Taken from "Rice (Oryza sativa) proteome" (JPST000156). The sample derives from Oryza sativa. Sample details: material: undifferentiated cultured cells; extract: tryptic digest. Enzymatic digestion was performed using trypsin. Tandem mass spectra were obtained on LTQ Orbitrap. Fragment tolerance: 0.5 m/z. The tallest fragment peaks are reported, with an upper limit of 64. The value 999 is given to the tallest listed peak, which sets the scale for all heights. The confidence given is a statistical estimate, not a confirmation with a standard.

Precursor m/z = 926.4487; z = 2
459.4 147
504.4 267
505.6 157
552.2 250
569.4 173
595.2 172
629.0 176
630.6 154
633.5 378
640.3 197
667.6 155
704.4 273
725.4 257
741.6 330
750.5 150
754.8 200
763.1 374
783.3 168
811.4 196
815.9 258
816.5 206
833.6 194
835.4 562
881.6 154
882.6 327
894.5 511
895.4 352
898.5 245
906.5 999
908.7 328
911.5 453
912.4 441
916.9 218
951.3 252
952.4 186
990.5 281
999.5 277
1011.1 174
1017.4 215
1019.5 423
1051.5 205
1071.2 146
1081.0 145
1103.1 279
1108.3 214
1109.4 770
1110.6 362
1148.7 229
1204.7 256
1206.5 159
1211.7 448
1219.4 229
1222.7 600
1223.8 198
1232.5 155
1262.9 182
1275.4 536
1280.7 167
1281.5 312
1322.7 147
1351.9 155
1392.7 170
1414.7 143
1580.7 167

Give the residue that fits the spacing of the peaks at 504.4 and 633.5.
Subtraction gives 129.1, which matches the residue mass of glutamate (E) (129.0).

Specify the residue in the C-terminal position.
Arginine, R.

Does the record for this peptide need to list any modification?
The answer is no.

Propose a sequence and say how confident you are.
SVNYLANALAMAEAEER
P(correct): 0.99

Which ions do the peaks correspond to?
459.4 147 n/a
504.4 267 y4
505.6 157 n/a
552.2 250 n/a
569.4 173 n/a
595.2 172 n/a
629.0 176 n/a
630.6 154 n/a
633.5 378 y5
640.3 197 n/a
667.6 155 n/a
704.4 273 y6
725.4 257 n/a
741.6 330 n/a
750.5 150 n/a
754.8 200 n/a
763.1 374 n/a
783.3 168 n/a
811.4 196 n/a
815.9 258 n/a
816.5 206 b8-NH3
833.6 194 b8 or y15++
835.4 562 y7
881.6 154 n/a
882.6 327 n/a
894.5 511 n/a
895.4 352 n/a
898.5 245 n/a
906.5 999 y8
908.7 328 n/a
911.5 453 n/a
912.4 441 n/a
916.9 218 n/a
951.3 252 n/a
952.4 186 n/a
990.5 281 n/a
999.5 277 n/a
1011.1 174 n/a
1017.4 215 n/a
1019.5 423 y9
1051.5 205 n/a
1071.2 146 n/a
1081.0 145 n/a
1103.1 279 n/a
1108.3 214 n/a
1109.4 770 n/a
1110.6 362 n/a
1148.7 229 b11
1204.7 256 y11
1206.5 159 n/a
1211.7 448 n/a
1219.4 229 n/a
1222.7 600 n/a
1223.8 198 n/a
1232.5 155 n/a
1262.9 182 n/a
1275.4 536 n/a
1280.7 167 n/a
1281.5 312 n/a
1322.7 147 n/a
1351.9 155 n/a
1392.7 170 n/a
1414.7 143 n/a
1580.7 167 n/a

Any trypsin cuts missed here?
No, none.

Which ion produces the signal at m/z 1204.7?
mz=1204.7; ion=y11; description=the last 11 residues (NALAMAEAEER), charge 1+

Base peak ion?
What appears at m/z 906.5 is y8, namely the last 8 residues (AMAEAEER), charge 1+.

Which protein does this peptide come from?
Aminotransferase (OSJNBa0037H06.3, Q5W706), residues 191 to 207 (not unique: other genes encoding it, 1).